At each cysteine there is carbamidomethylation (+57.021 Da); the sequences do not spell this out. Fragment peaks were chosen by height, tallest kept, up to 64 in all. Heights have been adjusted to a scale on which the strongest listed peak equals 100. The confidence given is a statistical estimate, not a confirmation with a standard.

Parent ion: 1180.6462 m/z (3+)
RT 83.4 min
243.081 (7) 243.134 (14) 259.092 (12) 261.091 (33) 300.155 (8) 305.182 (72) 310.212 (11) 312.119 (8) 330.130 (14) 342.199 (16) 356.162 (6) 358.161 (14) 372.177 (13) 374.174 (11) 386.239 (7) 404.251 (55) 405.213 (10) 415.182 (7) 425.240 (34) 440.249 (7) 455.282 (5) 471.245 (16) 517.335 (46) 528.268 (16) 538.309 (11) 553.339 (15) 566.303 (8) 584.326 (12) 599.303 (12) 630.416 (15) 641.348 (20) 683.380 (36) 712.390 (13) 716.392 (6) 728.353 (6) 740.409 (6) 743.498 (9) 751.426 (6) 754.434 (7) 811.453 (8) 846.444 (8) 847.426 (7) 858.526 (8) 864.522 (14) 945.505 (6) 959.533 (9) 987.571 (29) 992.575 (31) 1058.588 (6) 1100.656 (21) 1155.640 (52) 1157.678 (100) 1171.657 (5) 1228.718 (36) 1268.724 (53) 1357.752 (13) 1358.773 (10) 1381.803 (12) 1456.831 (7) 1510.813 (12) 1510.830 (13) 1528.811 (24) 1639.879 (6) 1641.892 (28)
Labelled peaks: [(305.18, "y3 +TGK"), (404.25, "y4 +V"), (517.34, "y5 +I"), (630.42, "y6 +I"), (743.50, "y7 +I"), (858.53, "y8 +D"), (987.57, "y9 +E"), (1100.66, "y10 +I"), (1157.68, "y11 +G"), (1228.72, "y12 +A"), (1357.75, "y13 +E"), (1456.83, "y14 +V"), (261.09, "b2 +EM"), (374.17, "b3 +L"), (683.38, "b6 +PIV"), (1528.81, "b13"), (1641.89, "b14 +I"), (386.24, "y4-H2O"), (1510.83, "y15-NH3"), (1639.88, "y16-NH3"), (243.08, "b2-H2O"), (356.16, "b3-H2O"), (566.30, "b5-H2O"), (243.13, "internal-IE"), (259.09, "internal-EE"), (300.16, "internal-EAV"), (310.21, "internal-PIV"), (312.12, "internal-EEA-H2O"), (330.13, "internal-EEA"), (358.16, "internal-IED"), (372.18, "internal-IEE"), (405.21, "internal-IQY"), (415.18, "internal-GIED"), (425.24, "internal-PIVD"), (440.25, "internal-VDKP"), (471.25, "internal-IEDI"), (553.34, "internal-PIVDK")]
Candidates: {"EMLPIVDKPTIQYIIEEAVEAGIEDIIIVTGK": 0.99}
Molecular formula: C161H267N35O51S | Calculated mass: 3538.9096 Da | Mass error: +2.0 ppm | Cleavages seen: 17 of 31 | Measured neutral mass: 3538.917 Da | Order not fixed by the main ion series: E1-M2, P4-V6, D7-Y13, I15-A18, T30-K32

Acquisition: Proteomics-type runs of Bacillus samples. Sample details: organism: Bacillus sp. The sample was digested using trypsin.